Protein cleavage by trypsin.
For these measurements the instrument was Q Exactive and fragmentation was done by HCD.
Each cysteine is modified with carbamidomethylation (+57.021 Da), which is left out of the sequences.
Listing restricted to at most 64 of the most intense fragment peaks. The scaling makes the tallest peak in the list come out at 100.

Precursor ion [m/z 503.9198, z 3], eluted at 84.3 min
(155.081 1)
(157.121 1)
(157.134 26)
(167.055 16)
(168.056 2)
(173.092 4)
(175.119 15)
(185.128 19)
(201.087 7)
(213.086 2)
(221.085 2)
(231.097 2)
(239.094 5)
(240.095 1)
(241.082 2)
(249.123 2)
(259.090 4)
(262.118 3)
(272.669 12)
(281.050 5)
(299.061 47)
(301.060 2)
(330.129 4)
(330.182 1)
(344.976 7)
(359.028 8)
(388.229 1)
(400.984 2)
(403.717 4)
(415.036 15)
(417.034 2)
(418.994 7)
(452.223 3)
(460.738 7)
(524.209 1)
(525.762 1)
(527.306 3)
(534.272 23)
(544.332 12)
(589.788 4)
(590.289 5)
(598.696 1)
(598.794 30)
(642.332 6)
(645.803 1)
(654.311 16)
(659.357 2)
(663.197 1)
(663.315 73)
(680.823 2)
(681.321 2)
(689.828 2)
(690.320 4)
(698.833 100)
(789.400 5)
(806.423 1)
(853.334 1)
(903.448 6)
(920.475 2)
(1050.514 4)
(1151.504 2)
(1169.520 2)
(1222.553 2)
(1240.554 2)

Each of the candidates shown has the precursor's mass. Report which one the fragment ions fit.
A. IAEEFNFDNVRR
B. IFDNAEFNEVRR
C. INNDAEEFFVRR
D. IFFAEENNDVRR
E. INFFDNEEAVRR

Result: A, IAEEFNFDNVRR.

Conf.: 99%
Annotation: a(2) (157.134); int AE-CO (173.092); y(1) (175.119); b(2) (185.128); int AE (201.087); int EE-CO (231.097); int EE-H2O (241.082); int EE (259.090); int FN (262.118); y(4)++ (272.669); int AEE (330.129); y(5)++ (330.182); y(6)++ (403.717); y(7)-NH3++ (452.223); y(7)++ (460.738); y(8)-NH3++ (525.762); y(4)-NH3 (527.306); y(8)++ (534.272); y(4) (544.332); y(9)-H2O++ (589.788); y(9)-H2O++ iso1 (590.289); y(9)++ (598.794); y(5)-NH3 (642.332); y(10)-H2O++ (654.311); y(5) (659.357); y(10)++ (663.315); y(11)-H2O++ (689.828); y(11)-NH3++ (690.320); y(11)++ (698.833); y(6)-NH3 (789.400); y(6) (806.423); y(7)-NH3 (903.448); y(7) (920.475); y(8)-NH3 (1050.514)